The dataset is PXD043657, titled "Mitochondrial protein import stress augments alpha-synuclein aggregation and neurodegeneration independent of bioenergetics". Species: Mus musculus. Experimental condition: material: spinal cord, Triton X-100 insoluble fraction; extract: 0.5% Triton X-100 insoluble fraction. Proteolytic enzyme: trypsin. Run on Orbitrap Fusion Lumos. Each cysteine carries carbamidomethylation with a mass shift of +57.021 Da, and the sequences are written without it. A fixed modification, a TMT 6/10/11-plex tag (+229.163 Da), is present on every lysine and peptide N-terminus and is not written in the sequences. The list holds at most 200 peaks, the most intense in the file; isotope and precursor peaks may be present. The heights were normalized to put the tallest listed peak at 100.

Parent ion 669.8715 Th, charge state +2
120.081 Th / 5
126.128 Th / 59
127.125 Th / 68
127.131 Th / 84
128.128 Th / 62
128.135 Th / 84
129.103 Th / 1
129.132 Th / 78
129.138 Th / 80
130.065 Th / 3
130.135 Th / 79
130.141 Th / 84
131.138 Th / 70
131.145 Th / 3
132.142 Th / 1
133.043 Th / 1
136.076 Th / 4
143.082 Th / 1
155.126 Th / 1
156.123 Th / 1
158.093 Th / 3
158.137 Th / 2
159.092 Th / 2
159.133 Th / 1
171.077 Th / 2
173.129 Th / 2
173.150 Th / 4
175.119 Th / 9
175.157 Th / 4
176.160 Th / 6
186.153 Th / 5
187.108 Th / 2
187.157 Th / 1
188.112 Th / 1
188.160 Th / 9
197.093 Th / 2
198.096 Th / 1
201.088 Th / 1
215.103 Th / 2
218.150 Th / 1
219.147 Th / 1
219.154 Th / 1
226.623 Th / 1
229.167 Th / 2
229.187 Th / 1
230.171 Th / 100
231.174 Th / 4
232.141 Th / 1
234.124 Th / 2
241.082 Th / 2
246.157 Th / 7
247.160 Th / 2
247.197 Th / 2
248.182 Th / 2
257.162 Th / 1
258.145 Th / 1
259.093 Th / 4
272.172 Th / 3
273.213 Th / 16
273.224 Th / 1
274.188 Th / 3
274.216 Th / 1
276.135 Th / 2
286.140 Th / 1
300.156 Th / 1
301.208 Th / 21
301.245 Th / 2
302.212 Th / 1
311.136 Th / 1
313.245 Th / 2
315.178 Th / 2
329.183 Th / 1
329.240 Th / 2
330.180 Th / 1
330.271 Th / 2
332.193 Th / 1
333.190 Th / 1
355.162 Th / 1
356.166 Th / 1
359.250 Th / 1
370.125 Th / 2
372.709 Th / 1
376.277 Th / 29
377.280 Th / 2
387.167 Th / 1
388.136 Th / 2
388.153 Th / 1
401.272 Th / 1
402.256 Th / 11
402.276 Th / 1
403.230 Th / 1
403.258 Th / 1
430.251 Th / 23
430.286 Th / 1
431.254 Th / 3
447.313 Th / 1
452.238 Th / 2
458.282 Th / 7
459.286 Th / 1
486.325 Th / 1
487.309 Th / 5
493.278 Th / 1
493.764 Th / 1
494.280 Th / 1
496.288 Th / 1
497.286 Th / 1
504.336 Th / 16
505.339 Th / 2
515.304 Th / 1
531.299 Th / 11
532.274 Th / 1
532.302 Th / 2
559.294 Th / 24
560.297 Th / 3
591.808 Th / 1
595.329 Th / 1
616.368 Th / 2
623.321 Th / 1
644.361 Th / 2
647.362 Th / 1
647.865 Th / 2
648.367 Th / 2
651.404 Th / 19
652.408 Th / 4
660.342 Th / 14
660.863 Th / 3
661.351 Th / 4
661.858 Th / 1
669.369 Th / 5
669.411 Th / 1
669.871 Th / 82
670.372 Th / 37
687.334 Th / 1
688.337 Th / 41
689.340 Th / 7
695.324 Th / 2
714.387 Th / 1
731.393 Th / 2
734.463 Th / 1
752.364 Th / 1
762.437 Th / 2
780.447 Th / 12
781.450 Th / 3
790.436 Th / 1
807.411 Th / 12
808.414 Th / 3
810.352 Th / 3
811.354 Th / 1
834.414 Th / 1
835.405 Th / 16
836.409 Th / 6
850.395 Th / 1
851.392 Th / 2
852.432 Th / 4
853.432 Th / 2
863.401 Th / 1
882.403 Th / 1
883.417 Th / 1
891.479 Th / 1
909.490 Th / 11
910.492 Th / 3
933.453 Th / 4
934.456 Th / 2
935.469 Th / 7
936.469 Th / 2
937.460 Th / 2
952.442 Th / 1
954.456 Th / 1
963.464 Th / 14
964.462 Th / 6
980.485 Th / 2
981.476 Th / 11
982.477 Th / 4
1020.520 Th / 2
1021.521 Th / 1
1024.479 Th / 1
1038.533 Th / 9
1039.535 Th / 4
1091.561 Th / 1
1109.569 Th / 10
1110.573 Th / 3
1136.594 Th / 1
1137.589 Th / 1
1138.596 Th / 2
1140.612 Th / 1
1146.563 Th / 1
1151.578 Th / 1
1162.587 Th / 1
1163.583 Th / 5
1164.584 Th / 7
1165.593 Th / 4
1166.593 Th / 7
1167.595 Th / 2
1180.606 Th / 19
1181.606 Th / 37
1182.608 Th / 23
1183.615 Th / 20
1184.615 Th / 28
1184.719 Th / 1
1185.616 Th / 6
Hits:
#1 AEEEFQK (high)
Calculated mass: 1337.7233 Da
Intensity explained: 78%
Measured neutral mass: 1337.728 Da
Order not fixed by the main ion series: none
Identified fragments: immonium F (120.08); tag reporter (126.13); tag reporter (127.13); tag reporter (127.13); tag reporter (128.13); tag reporter (128.14); tag reporter (129.13); tag reporter (129.14); tag reporter (130.14); tag reporter (130.14); tag reporter (131.14); tag reporter (131.15); tag reporter iso1 (132.14); cleaved tag (230.17); cleaved tag iso1 (231.17); EE-H2O internal (241.08); EE internal (259.09); a1 (273.21); a1 iso1 (274.22); FQ internal (276.14); b1 (301.21); b1 iso1 (302.21); y1-NH3 (359.25); EEE-H2O internal (370.13); y1 (376.28); y1 iso1 (377.28); EEE internal (388.14); a2 (402.26); a2 iso1 (403.26); b2 (430.25); b2 iso1 (431.25); y2-H2O (486.33); y2-NH3 (487.31); y2 (504.34); y2 iso1 (505.34); a3 (531.30); a3 iso1 (532.30); b3 (559.29); b3 iso1 (560.30); y3 (651.40); y3 iso1 (652.41); a4 (660.34); parent-H2O^2+ (660.86); a4 iso1 (661.35); parent^2+ (669.87); parent^2+ iso1 (670.37); b4 (688.34); b4 iso1 (689.34); y4-H2O (762.44); y4 (780.45); y4 iso1 (781.45); a5 (807.41); a5 iso1 (808.41); b5 (835.41); b5 iso1 (836.41); y5-H2O (891.48); y5 (909.49); y5 iso1 (910.49); a6 (935.47); a6 iso1 (936.47); b6 (963.46); b6 iso1 (964.46); y6-H2O (1020.52); y6-H2O iso1 (1021.52); y6 (1038.53); y6 iso1 (1039.54)